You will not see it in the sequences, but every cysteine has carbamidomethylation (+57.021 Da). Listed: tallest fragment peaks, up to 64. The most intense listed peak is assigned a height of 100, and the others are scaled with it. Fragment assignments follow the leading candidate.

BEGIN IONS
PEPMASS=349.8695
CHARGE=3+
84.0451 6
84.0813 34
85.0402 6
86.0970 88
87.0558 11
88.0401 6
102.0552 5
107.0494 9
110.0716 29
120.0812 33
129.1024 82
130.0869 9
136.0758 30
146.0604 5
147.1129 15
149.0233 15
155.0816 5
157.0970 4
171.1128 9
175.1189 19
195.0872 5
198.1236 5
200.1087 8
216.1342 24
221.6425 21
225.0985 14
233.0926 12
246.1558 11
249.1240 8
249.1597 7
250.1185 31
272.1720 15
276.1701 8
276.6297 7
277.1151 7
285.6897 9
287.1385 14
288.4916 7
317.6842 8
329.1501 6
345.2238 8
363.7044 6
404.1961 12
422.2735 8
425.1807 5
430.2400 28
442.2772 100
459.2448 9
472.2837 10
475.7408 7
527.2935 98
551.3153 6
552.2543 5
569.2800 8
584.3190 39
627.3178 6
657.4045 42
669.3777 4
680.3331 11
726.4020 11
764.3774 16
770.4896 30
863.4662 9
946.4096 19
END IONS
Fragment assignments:
84.0813,imm(K-NH3)
86.0970,imm(L/I)
87.0558,a_1
136.0758,imm(Y)
175.1189,y_1
221.6425,y_4²⁺
246.1558,y_2
250.1185,a_2
285.6897,y_5²⁺
345.2238,y_3
442.2772,y_4
657.4045,y_6
770.4896,y_7
Potential peptides:
* NYLSKPVAR (very high, 99%)
Mods: none; Elemental formula: C47H78N14O13; Precursor error: -0.6 ppm; Matched intensity: 38%; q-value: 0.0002; Neutral mass: 1046.587 Da; Residues whose order the peaks leave open: N1-Y2

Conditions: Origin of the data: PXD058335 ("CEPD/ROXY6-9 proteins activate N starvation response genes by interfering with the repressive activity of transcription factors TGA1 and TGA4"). Organism of origin: Arabidopsis thaliana. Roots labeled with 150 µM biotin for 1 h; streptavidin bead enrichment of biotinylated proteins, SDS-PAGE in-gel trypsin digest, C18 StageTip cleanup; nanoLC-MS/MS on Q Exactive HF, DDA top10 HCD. Cleavage enzyme: trypsin. For these measurements the instrument was Q Exactive HF. The peak lists were processed by MaxQuant, which moves fragments of known charge to their 1+ m/z.